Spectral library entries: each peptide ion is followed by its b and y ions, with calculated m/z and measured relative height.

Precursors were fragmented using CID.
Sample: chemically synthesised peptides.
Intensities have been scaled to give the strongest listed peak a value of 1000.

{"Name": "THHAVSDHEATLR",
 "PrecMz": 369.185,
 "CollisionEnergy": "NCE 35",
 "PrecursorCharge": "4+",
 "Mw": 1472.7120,
 "peaks": [[120.061, 1, "b2^2"], [126.062, 19, "b3^3"], [149.741, 2, "b4^3"], [175.119, 182, "y1"], [188.590, 31, "b3^2"], [195.129, 43, "y3^2"], [224.109, 47, "b4^2"], [230.648, 10, "y4^2"], [239.114, 112, "b2"], [250.117, 4, "b7^3"], [273.643, 157, "b5^2"], [281.144, 17, "y7^3"], [288.203, 105, "y2"], [295.169, 31, "y5^2"], [295.804, 237, "b8^3"], [310.154, 15, "y8^3"], [317.159, 28, "b6^2"], [338.818, 630, "b9^3"], [343.177, 28, "y9^3"], [362.497, 90, "b10^3"], [363.698, 43, "y6^2"], [374.672, 62, "b7^2"], [376.173, 134, "b3"], [389.251, 277, "y3"], [396.179, 24, "b11^3"], [412.542, 137, "y11^3"], [421.212, 53, "y7^2"], [443.202, 278, "b8^2"], [447.210, 167, "b4"], [458.229, 504, "y12^3"], [460.288, 467, "y4"], [464.728, 1000, "y8^2"], [507.723, 28, "b9^2"], [514.262, 217, "y9^2"], [543.242, 16, "b10^2"], [546.278, 22, "b5"], [549.781, 82, "y10^2"], [589.330, 176, "y5"], [593.765, 11, "b11^2"], [618.310, 18, "y11^2"], [633.310, 3, "b6"], [650.307, 6, "b12^2"], [726.389, 4, "y6"], [748.337, 43, "b7"], [841.416, 1, "y7"], [928.448, 1, "y8"]]}

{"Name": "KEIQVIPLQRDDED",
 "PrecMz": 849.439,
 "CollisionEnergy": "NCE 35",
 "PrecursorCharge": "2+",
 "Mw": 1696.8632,
 "peaks": [[258.145, 13, "b2"], [263.087, 1, "y2"], [371.229, 51, "b3"], [378.114, 1, "y3"], [461.292, 1, "b8^2"], [493.141, 1, "y4"], [494.223, 5, "y8^2"], [499.287, 19, "b4"], [525.321, 1, "b9^2"], [550.765, 1, "y9^2"], [598.356, 67, "b5"], [600.299, 7, "y10^2"], [603.372, 19, "b10^2"], [649.242, 50, "y5"], [660.885, 55, "b11^2"], [664.328, 4, "y11^2"], [711.440, 285, "b6"], [718.399, 266, "b12^2"], [720.870, 3, "y12^2"], [777.301, 24, "y6"], [782.920, 139, "b13^2"], [785.391, 32, "y13^2"], [808.493, 10, "b7"], [890.385, 21, "y7"], [921.577, 19, "b8"], [987.438, 1000, "y8"], [1049.635, 22, "b9"], [1100.522, 312, "y9"], [1199.590, 121, "y10"], [1205.736, 2, "b10"], [1320.763, 3, "b11"], [1327.649, 58, "y11"], [1435.790, 2, "b12"], [1440.733, 67, "y12"], [1569.776, 37, "y13"]]}

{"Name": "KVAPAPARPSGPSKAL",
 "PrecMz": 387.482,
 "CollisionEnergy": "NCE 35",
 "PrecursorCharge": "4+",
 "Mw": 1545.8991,
 "peaks": [[132.102, 1, "y1"], [198.634, 47, "b4^2"], [203.139, 1, "y2"], [228.171, 1, "b2"], [234.152, 95, "b5^2"], [258.163, 15, "y5^2"], [264.501, 1, "b8^3"], [282.679, 11, "b6^2"], [286.674, 2, "y6^2"], [296.852, 1, "b9^3"], [299.208, 60, "b3"], [304.847, 1, "y9^3"], [318.197, 1, "b7^2"], [328.526, 1, "y10^3"], [330.190, 1, "y7^2"], [331.234, 1, "y3"], [344.870, 5, "b11^3"], [360.877, 1000, "y11^3"], [377.221, 1, "b12^3"], [396.248, 180, "b8^2"], [396.261, 180, "b4"], [406.231, 1, "b13^3"], [416.907, 5, "y13^3"], [418.266, 6, "y4"], [440.586, 3, "y14^3"], [448.930, 12, "b14^3"], [456.767, 9, "y9^2"], [467.298, 242, "b5"], [472.609, 3, "b15^3"], [473.609, 3, "y15^3"], [488.290, 3, "b10^2"], [492.285, 57, "y10^2"], [515.319, 4, "y5"], [516.801, 25, "b11^2"], [540.812, 679, "y11^2"], [564.350, 1, "b6"], [565.327, 1, "b12^2"], [572.340, 1, "y6"], [576.330, 5, "y12^2"], [608.844, 1, "b13^2"], [624.857, 1, "y13^2"], [659.372, 1, "y7"], [660.375, 1, "y14^2"], [756.425, 1, "y8"]]}

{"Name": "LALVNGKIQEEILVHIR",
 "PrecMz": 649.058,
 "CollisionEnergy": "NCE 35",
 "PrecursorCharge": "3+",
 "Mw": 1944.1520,
 "peaks": [[185.128, 16, "b2"], [213.135, 45, "y3^2"], [262.669, 29, "y4^2"], [288.203, 47, "y2"], [298.213, 128, "b3"], [319.211, 51, "y5^2"], [375.753, 50, "y6^2"], [397.281, 78, "b4"], [405.266, 26, "b8^2"], [425.262, 195, "y3"], [440.274, 73, "y7^2"], [469.295, 116, "b9^2"], [504.795, 86, "y8^2"], [511.324, 344, "b5"], [524.330, 319, "y4"], [568.345, 579, "b6"], [568.825, 108, "y9^2"], [598.338, 116, "b11^2"], [625.367, 199, "y10^2"], [637.414, 1000, "y5"], [654.880, 140, "b12^2"], [689.414, 82, "y11^2"], [696.440, 62, "b7"], [711.422, 125, "b13^2"], [717.925, 275, "y12^2"], [750.498, 128, "y6"], [774.946, 619, "y13^2"], [809.524, 80, "b8"], [824.481, 511, "y14^2"], [829.485, 119, "b15^2"], [879.541, 84, "y7"], [881.023, 530, "y15^2"], [886.027, 119, "b16^2"], [916.541, 151, "y16^2"], [937.583, 67, "b9"], [1008.584, 45, "y8"], [1066.625, 33, "b10"], [1136.642, 40, "y9"], [1195.668, 32, "b11"], [1308.752, 20, "b12"], [1421.836, 4, "b13"], [1520.905, 6, "b14"]]}

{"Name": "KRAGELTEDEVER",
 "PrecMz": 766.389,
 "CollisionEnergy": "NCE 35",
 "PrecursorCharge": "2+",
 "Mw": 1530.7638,
 "peaks": [[285.203, 40, "b2"], [304.162, 14, "y2"], [328.198, 8, "b6^2"], [356.240, 14, "b3"], [388.675, 2, "y6^2"], [403.230, 155, "y3"], [413.262, 19, "b4"], [443.243, 3, "b8^2"], [500.757, 33, "b9^2"], [532.273, 719, "y4"], [542.305, 154, "b5"], [560.262, 4, "y9^2"], [565.278, 31, "b10^2"], [588.773, 1, "y10^2"], [614.812, 14, "b11^2"], [624.291, 3, "y11^2"], [647.299, 237, "y5"], [655.389, 43, "b6"], [679.333, 30, "b12^2"], [702.342, 388, "y12^2"], [776.342, 27, "y6"], [877.390, 70, "y7"], [885.479, 194, "b8"], [990.474, 236, "y8"], [1000.506, 1000, "b9"], [1119.516, 23, "y9"], [1129.548, 204, "b10"], [1176.538, 101, "y10"], [1228.617, 56, "b11"], [1247.575, 301, "y11"], [1357.659, 315, "b12"]]}

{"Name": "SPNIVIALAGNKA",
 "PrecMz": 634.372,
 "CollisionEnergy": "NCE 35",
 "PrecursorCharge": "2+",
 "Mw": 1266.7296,
 "peaks": [[185.092, 22, "b2"], [218.150, 32, "y2"], [287.171, 3, "y6^2"], [299.135, 92, "b3"], [332.193, 34, "y3"], [379.232, 5, "y8^2"], [389.214, 207, "y4"], [412.219, 389, "b4"], [460.251, 305, "y5"], [485.308, 19, "y10^2"], [511.287, 427, "b5"], [542.330, 36, "y11^2"], [573.336, 258, "y6"], [589.848, 273, "b12^2"], [590.856, 103, "y12^2"], [624.372, 317, "b6"], [644.373, 311, "y7"], [695.409, 254, "b7"], [757.457, 629, "y8"], [808.493, 379, "b8"], [856.525, 1000, "y9"], [879.530, 324, "b9"], [936.551, 72, "b10"], [969.609, 96, "y10"], [1050.594, 122, "b11"], [1083.652, 84, "y11"], [1178.689, 7, "b12"], [1180.705, 2, "y12"]]}

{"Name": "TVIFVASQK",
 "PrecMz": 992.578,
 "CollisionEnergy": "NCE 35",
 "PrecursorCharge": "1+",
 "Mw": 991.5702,
 "peaks": [[275.171, 2, "y2"], [314.207, 94, "b3"], [362.203, 528, "y3"], [433.241, 982, "y4"], [461.276, 346, "b4"], [532.309, 841, "y5"], [560.344, 332, "b5"], [631.381, 282, "b6"], [679.377, 1000, "y6"], [718.413, 144, "b7"], [792.461, 770, "y7"], [846.472, 135, "b8"], [891.530, 36, "y8"]]}